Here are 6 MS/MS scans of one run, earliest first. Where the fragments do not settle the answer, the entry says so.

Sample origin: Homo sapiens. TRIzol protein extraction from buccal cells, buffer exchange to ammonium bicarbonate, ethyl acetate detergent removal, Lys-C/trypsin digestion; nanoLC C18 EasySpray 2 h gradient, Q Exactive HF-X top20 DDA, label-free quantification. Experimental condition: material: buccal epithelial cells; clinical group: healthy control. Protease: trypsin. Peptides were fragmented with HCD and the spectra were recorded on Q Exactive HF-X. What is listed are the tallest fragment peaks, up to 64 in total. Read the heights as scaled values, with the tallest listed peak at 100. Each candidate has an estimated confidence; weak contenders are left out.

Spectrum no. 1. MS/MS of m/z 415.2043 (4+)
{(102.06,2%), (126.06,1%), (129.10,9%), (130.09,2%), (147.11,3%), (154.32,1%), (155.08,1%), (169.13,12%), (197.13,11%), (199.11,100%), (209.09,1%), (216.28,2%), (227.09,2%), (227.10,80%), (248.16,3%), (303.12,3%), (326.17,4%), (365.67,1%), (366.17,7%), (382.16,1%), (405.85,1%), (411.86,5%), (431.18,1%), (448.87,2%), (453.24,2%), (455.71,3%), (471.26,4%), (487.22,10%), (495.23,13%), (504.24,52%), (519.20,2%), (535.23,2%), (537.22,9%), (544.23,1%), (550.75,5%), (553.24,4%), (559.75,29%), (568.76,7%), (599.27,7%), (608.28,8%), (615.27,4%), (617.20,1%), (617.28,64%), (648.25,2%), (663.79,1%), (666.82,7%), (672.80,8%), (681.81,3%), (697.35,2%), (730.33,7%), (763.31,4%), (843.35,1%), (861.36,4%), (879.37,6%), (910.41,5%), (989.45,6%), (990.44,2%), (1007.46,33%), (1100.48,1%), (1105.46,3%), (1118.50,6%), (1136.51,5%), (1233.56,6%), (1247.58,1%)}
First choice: not identified

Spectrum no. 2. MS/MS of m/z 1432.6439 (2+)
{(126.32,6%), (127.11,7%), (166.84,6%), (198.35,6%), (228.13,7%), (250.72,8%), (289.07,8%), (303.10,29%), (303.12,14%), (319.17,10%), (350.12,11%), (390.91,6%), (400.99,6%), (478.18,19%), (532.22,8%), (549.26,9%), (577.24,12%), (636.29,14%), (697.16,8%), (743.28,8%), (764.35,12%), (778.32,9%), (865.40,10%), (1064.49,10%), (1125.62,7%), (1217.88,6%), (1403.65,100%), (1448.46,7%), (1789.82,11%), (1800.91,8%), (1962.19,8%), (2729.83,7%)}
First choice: W(+31.99)MQVSNPEAGETVPGGQAQTGASTESGR (prob. 0.25); alternatively WM(+31.99)QVSNPEAGETVPGGQAQTGASTESGR (prob. 0.15); alternatively anything else (prob. 0.60)
These differ only in where the modification sits.
Annotation under the best match: 228.13 is int(QV); 319.17 is y3; 350.12 is b2; 478.18 is b3; 549.26 is y5; 577.24 is b4; 636.29 is y6; 764.35 is y8; 778.32 is b6; 865.40 is y9; 1064.49 is y11; 1403.65 is y15; 1789.82 is y19

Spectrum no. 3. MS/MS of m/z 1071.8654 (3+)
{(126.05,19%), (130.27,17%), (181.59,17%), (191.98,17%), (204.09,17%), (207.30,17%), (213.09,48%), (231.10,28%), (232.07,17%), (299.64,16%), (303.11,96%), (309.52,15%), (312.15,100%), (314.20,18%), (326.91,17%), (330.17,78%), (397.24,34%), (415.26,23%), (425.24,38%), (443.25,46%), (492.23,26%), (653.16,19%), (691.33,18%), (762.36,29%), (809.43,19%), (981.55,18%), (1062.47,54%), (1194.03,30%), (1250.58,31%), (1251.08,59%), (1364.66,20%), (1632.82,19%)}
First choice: ETVILRLDQGNLHTSVSSAQGQDAAQSEEK at M+2 (prob. 0.45); alternatively ETVILRLDQGN(+0.98)LHTSVSSAQGQDAAQSEEK at M+1 (prob. 0.30); alternatively ETVILRLDQ(+0.98)GNLHTSVSSAQGQDAAQSEEK at M+1 (prob. 0.05); alternatively ETVILRLDQGNLHTSVSSAQ(+0.98)GQDAAQSEEK at M+1 (prob. 0.05)
The 1 Da shift has two readings: isotope or deamidation.
Annotation under the best match: 213.09 is b2-H2O; 231.10 is b2; 312.15 is b3-H2O; 314.20 is int(TVI); 330.17 is b3; 415.26 is a4; 425.24 is b4-H2O; 443.25 is b4; 492.23 is y4; 691.33 is y6; 762.36 is y7; 1062.47 is y10; 1194.03 is y23^2; 1250.58 is y24^2; 1251.08 is y24^2 13C

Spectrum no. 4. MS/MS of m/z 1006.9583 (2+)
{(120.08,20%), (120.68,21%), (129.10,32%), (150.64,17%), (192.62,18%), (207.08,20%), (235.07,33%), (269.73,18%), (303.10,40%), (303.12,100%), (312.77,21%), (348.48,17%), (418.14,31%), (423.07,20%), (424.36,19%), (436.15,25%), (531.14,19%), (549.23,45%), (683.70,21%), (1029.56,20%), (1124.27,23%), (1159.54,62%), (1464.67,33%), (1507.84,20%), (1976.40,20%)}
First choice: M(+31.99)ASNIFGTPEENQASWAK (prob. 0.40); alternatively anything else (prob. 0.60)
Annotation: 120.08 is imm F; 129.10 is y1-H2O; 207.08 is a2; 235.07 is b2; 418.14 is b4-H2O; 436.15 is b4; 549.23 is b5; 1159.54 is y10; 1464.67 is y13

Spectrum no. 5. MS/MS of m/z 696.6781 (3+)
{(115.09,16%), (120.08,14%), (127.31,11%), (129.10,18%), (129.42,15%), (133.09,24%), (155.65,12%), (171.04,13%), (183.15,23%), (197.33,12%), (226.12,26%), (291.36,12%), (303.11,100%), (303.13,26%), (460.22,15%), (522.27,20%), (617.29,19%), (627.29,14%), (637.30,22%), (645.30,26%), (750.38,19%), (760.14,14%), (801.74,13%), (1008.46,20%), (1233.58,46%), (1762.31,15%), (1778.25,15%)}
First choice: AM(+15.99)AGLGQPLPQEELDAM(+31.99)IR (prob. 0.40); alternatively anything else (prob. 0.60)
Annotation: 226.12 is y3^2; 460.22 is b5; 522.27 is y4; 617.29 is y10^2; 627.29 is b7-H2O; 637.30 is y5; 645.30 is b7; 750.38 is y6; 1008.46 is y8; 1233.58 is y10

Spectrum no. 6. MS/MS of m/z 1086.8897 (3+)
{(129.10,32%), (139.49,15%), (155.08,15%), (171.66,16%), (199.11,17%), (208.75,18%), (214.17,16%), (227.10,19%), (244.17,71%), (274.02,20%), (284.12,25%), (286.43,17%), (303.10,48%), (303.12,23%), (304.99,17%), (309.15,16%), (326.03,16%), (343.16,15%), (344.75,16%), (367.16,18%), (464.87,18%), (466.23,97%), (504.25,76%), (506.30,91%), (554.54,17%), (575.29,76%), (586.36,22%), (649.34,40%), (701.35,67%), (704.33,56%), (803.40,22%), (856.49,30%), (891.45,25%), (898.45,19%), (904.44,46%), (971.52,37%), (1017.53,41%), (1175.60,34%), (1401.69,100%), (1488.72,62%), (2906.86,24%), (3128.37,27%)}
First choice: KYTLPPGVDPTQVSSSLSPEGTLTVEAP(+15.99)M(+15.99)PK (prob. 0.40); alternatively anything else (prob. 0.60)
Annotation: 129.10 is y1-H2O; 155.08 is int(PG); 199.11 is int(PT); 227.10 is int(PE); 244.17 is y2; 284.12 is int(PEG); 466.23 is int(PPGVD); 504.25 is y4; 506.30 is b4; 575.29 is y5; 649.34 is b12^2; 701.35 is y13^2; 704.33 is y6; 803.40 is y7; 856.49 is b8; 904.44 is y8; 971.52 is b9; 1017.53 is y9; 1175.60 is y11; 1401.69 is y13; 1488.72 is y14